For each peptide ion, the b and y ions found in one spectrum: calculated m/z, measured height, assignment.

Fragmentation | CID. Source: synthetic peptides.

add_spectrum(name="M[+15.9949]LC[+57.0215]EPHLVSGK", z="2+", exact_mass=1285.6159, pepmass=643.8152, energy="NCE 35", peak_list={
    1140.518: (11.9, "b10"),
    1139.588: (8.0, "y10"),
    1083.496: (8.7, "b9"),
    1026.504: (76.1, "y9"),
    996.464: (60.0, "b8"),
    897.396: (22.8, "b7"),
    866.473: (35.7, "y8"),
    784.312: (10.6, "b6"),
    737.430: (100.0, "y7"),
    570.762: (9.2, "b10²⁺"),
    570.298: (9.2, "y10²⁺"),
    550.200: (29.2, "b4"),
    542.252: (2.8, "b9²⁺"),
    513.755: (33.7, "y9²⁺"),
    503.319: (37.0, "y5"),
    449.202: (0.3, "b7²⁺"),
    433.740: (1.1, "y8²⁺"),
    421.157: (26.3, "b3"),
    392.659: (0.6, "b6²⁺"),
    390.235: (35.8, "y4"),
    369.219: (6.5, "y7²⁺"),
    291.166: (45.0, "y3"),
    261.127: (11.0, "b2"),
    252.163: (5.1, "y5²⁺"),
    204.134: (3.6, "y2")
})

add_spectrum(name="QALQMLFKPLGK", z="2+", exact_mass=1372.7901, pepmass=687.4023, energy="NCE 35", peak_list={
    1245.739: (4.7, "y11"),
    1227.692: (3.3, "b11"),
    1174.702: (16.4, "y10"),
    1170.670: (6.9, "b10"),
    1061.618: (27.5, "y9"),
    1057.586: (1.5, "b9"),
    960.534: (10.0, "b8"),
    933.559: (56.0, "y8"),
    832.439: (19.3, "b7"),
    802.519: (55.3, "y7"),
    689.434: (1.5, "y6"),
    623.373: (7.9, "y11²⁺"),
    614.350: (11.2, "b11²⁺"),
    587.854: (40.8, "y10²⁺"),
    585.839: (0.7, "b10²⁺"),
    572.286: (8.8, "b5"),
    542.366: (49.2, "y5"),
    531.312: (8.7, "y9²⁺"),
    529.297: (2.2, "b9²⁺"),
    467.283: (4.0, "y8²⁺"),
    441.246: (6.3, "b4"),
    414.271: (100.0, "y4"),
    345.221: (0.2, "y6²⁺"),
    317.218: (5.3, "y3"),
    313.187: (17.8, "b3"),
    204.134: (6.3, "y2"),
    200.103: (1.7, "b2")
})

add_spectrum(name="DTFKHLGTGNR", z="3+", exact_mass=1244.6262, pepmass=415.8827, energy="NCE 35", peak_list={
    957.479: (0.1, "b9"),
    900.457: (0.1, "b8"),
    799.410: (0.6, "b7"),
    754.395: (7.6, "y7"),
    742.388: (0.9, "b6"),
    629.304: (21.7, "b5"),
    617.337: (11.5, "y6"),
    565.807: (5.9, "y10²⁺"),
    536.265: (2.0, "b10²⁺"),
    515.283: (63.8, "y9²⁺"),
    504.252: (77.1, "y5"),
    492.245: (2.2, "b4"),
    479.243: (0.6, "b9²⁺"),
    450.732: (3.9, "b8²⁺"),
    447.231: (31.0, "y4"),
    441.749: (26.6, "y8²⁺"),
    400.208: (13.8, "b7²⁺"),
    377.701: (100.0, "y7²⁺"),
    371.698: (59.3, "b6²⁺"),
    364.150: (1.7, "b3"),
    346.183: (20.5, "y3"),
    315.156: (8.5, "b5²⁺"),
    309.172: (15.5, "y6²⁺"),
    289.162: (1.6, "y2"),
    252.630: (0.4, "y5²⁺"),
    224.119: (1.7, "y4²⁺"),
    217.082: (15.0, "b2"),
    175.119: (3.0, "y1"),
    173.595: (0.4, "y3²⁺"),
    145.085: (0.4, "y2²⁺")
})

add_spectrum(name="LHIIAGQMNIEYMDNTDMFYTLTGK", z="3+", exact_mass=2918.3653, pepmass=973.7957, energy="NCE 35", peak_list={
    1941.861: (0.9, "y16"),
    1828.777: (15.9, "y15"),
    1699.734: (18.5, "y14"),
    1629.776: (13.1, "b14"),
    1536.671: (26.9, "y13"),
    1514.749: (12.3, "b13"),
    1405.630: (64.9, "y12"),
    1387.137: (8.8, "b24²⁺"),
    1383.709: (15.2, "b12"),
    1335.118: (13.7, "y23²⁺"),
    1308.103: (64.4, "b22²⁺"),
    1290.604: (88.5, "y11"),
    1278.576: (7.4, "y22²⁺"),
    1222.034: (56.7, "y21²⁺"),
    1220.646: (37.9, "b11"),
    1201.037: (62.5, "b20²⁺"),
    1186.516: (15.9, "y20²⁺"),
    1176.561: (77.6, "y10"),
    1093.976: (21.7, "y18²⁺"),
    1091.603: (32.2, "b10"),
    1075.513: (100.0, "y9"),
    1045.971: (58.1, "b18²⁺"),
    1028.456: (12.3, "y17²⁺"),
    980.451: (4.9, "b17²⁺"),
    978.519: (8.5, "b9"),
    960.486: (54.9, "y8"),
    922.937: (56.5, "b16²⁺"),
    872.413: (61.8, "b15²⁺"),
    864.476: (32.8, "b8"),
    829.445: (89.4, "y7"),
    815.392: (61.6, "b14²⁺"),
    768.839: (27.9, "y13²⁺"),
    733.436: (25.2, "b7"),
    703.319: (7.6, "y12²⁺"),
    692.358: (51.0, "b12²⁺"),
    682.377: (81.2, "y6"),
    610.826: (10.6, "b11²⁺"),
    605.377: (5.5, "b6"),
    548.355: (20.8, "b5"),
    546.305: (23.1, "b10²⁺"),
    538.260: (5.9, "y9²⁺"),
    519.314: (62.5, "y5"),
    489.763: (13.4, "b9²⁺"),
    480.747: (4.4, "y8²⁺"),
    477.318: (24.9, "b4"),
    418.266: (23.7, "y4"),
    415.226: (6.3, "y7²⁺"),
    367.221: (0.8, "b7²⁺"),
    364.234: (21.1, "b3"),
    305.182: (18.1, "y3")
})

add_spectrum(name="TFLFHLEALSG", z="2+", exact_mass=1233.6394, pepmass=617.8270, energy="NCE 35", peak_list={
    1159.615: (0.1, "b10"),
    1133.599: (0.1, "y10"),
    1072.583: (100.0, "b9"),
    986.531: (15.8, "y9"),
    959.499: (24.4, "b8"),
    888.461: (25.2, "b7"),
    873.446: (6.5, "y8"),
    759.419: (2.9, "b6"),
    726.378: (2.1, "y7"),
    646.335: (2.1, "b5"),
    589.319: (2.7, "y6"),
    580.311: (73.7, "b10²⁺"),
    536.795: (39.1, "b9²⁺"),
    509.276: (0.9, "b4"),
    493.769: (1.7, "y9²⁺"),
    480.253: (3.7, "b8²⁺"),
    476.235: (1.7, "y5"),
    444.734: (0.2, "b7²⁺"),
    380.213: (0.2, "b6²⁺"),
    362.207: (2.6, "b3"),
    347.193: (5.6, "y4"),
    276.155: (3.4, "y3"),
    249.123: (4.2, "b2")
})

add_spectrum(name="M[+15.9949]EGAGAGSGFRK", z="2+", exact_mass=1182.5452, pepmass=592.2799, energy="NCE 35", peak_list={
    1037.447: (14.1, "b11"),
    1036.517: (7.1, "y11"),
    907.474: (61.7, "y10"),
    881.346: (1.4, "b10"),
    850.453: (21.2, "y9"),
    779.416: (100.0, "y8"),
    734.277: (1.1, "b9"),
    722.394: (26.4, "y7"),
    677.256: (2.1, "b8"),
    651.357: (77.1, "y6"),
    594.336: (1.1, "y5"),
    533.202: (12.2, "b6"),
    519.227: (13.2, "b11²⁺"),
    507.304: (18.2, "y4"),
    462.165: (6.7, "b5"),
    454.241: (81.2, "y10²⁺"),
    450.282: (4.5, "y3"),
    425.730: (6.3, "y9²⁺"),
    405.144: (16.8, "b4"),
    390.212: (8.0, "y8²⁺"),
    361.701: (3.0, "y7²⁺"),
    334.107: (32.0, "b3"),
    303.214: (4.5, "y2"),
    277.085: (22.7, "b2")
})

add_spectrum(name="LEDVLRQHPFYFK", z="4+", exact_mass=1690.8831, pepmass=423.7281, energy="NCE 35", peak_list={
    1122.584: (0.1, "y8"),
    991.532: (0.1, "b8"),
    966.483: (0.1, "y7"),
    854.473: (1.0, "b7"),
    838.425: (0.1, "y6"),
    701.366: (3.5, "y5"),
    699.862: (3.5, "b11²⁺"),
    667.872: (0.7, "y10²⁺"),
    618.338: (1.9, "y9²⁺"),
    618.330: (1.9, "b10²⁺"),
    604.313: (1.6, "y4"),
    570.313: (0.2, "b5"),
    561.796: (0.5, "y8²⁺"),
    544.796: (0.1, "b9²⁺"),
    526.940: (100.0, "y12³⁺"),
    515.933: (0.5, "b12³⁺"),
    496.270: (10.2, "b8²⁺"),
    483.926: (84.2, "y11³⁺"),
    466.910: (0.3, "b11³⁺"),
    457.245: (2.4, "y3"),
    457.229: (2.4, "b4"),
    445.584: (7.7, "y10³⁺"),
    427.740: (0.1, "b7²⁺"),
    412.561: (0.8, "y9³⁺"),
    412.556: (0.8, "b10³⁺"),
    374.866: (0.9, "y8³⁺"),
    363.711: (0.1, "b6²⁺"),
    363.533: (0.1, "b9³⁺"),
    358.161: (1.1, "b3"),
    351.186: (32.8, "y5²⁺"),
    331.182: (1.5, "b8³⁺"),
    322.833: (0.1, "y7³⁺"),
    302.660: (0.1, "y4²⁺"),
    294.181: (0.2, "y2"),
    280.146: (0.1, "y6³⁺"),
    243.134: (5.0, "b2"),
    229.126: (0.1, "y3²⁺"),
    147.113: (0.4, "y1")
})

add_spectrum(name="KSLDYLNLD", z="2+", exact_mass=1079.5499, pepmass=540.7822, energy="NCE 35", peak_list={
    952.462: (0.8, "y8"),
    947.520: (25.9, "b8"),
    865.430: (1.0, "y7"),
    834.436: (54.2, "b7"),
    752.346: (3.1, "y6"),
    720.393: (29.2, "b6"),
    637.319: (6.8, "y5"),
    607.309: (20.8, "b5"),
    474.263: (100.0, "b8²⁺"),
    474.256: (100.0, "y4"),
    444.245: (9.1, "b4"),
    417.721: (6.3, "b7²⁺"),
    361.172: (9.2, "y3"),
    329.218: (3.2, "b3"),
    304.158: (0.2, "b5²⁺"),
    247.129: (13.2, "y2"),
    222.626: (0.1, "b4²⁺"),
    216.134: (0.6, "b2")
})

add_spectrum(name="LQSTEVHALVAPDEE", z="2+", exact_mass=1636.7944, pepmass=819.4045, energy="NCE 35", peak_list={
    1490.749: (0.5, "b14"),
    1396.659: (8.0, "y13"),
    1361.706: (2.9, "b13"),
    1309.627: (1.9, "y12"),
    1246.679: (1.4, "b12"),
    1208.579: (2.2, "y11"),
    1149.626: (100.0, "b11"),
    1079.537: (49.0, "y10"),
    1078.589: (95.7, "b10"),
    980.468: (11.1, "y9"),
    979.521: (14.9, "b9"),
    866.437: (4.2, "b8"),
    843.409: (1.4, "y8"),
    795.400: (2.2, "b7"),
    772.372: (3.5, "y7"),
    762.862: (3.7, "y14²⁺"),
    745.878: (23.6, "b14²⁺"),
    681.357: (3.8, "b13²⁺"),
    659.288: (7.3, "y6"),
    658.341: (1.2, "b6"),
    655.317: (1.8, "y12²⁺"),
    623.843: (2.0, "b12²⁺"),
    604.793: (1.3, "y11²⁺"),
    575.317: (1.0, "b11²⁺"),
    560.220: (72.5, "y5"),
    540.272: (0.4, "y10²⁺"),
    539.798: (0.4, "b10²⁺"),
    490.264: (10.1, "b9²⁺"),
    489.183: (61.9, "y4"),
    430.230: (0.2, "b4"),
    398.203: (0.1, "b7²⁺"),
    392.130: (1.4, "y3"),
    329.182: (0.4, "b3"),
    277.103: (1.5, "y2"),
    242.150: (0.8, "b2")
})

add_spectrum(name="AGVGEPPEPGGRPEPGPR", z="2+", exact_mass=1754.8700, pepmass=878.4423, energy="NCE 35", peak_list={
    1581.766: (0.9, "b17"),
    1484.713: (0.6, "b16"),
    1471.729: (0.1, "y14"),
    1342.686: (0.9, "y13"),
    1330.639: (29.2, "b14"),
    1245.633: (0.6, "y12"),
    1201.596: (0.5, "b13"),
    1148.581: (0.1, "y11"),
    1104.543: (4.9, "b12"),
    1019.538: (15.0, "y10"),
    948.442: (0.6, "b11"),
    922.485: (0.1, "y9"),
    891.421: (0.3, "b10"),
    865.464: (0.8, "y8"),
    842.924: (0.8, "y17²⁺"),
    834.399: (2.2, "b9"),
    814.413: (3.3, "y16²⁺"),
    808.442: (0.8, "y7"),
    791.386: (0.3, "b17²⁺"),
    742.860: (0.3, "b16²⁺"),
    737.346: (8.4, "b8"),
    736.368: (0.8, "y14²⁺"),
    714.349: (0.9, "b15²⁺"),
    671.847: (100.0, "y13²⁺"),
    652.341: (8.5, "y6"),
    623.320: (1.5, "y12²⁺"),
    608.304: (0.5, "b7"),
    601.302: (0.2, "b13²⁺"),
    574.794: (2.8, "y11²⁺"),
    555.289: (0.2, "y5"),
    511.251: (9.6, "b6"),
    510.273: (11.3, "y10²⁺"),
    426.246: (44.0, "y4"),
    414.198: (0.3, "b5"),
    329.193: (0.4, "y3"),
    285.156: (0.1, "b4"),
    272.172: (0.5, "y2")
})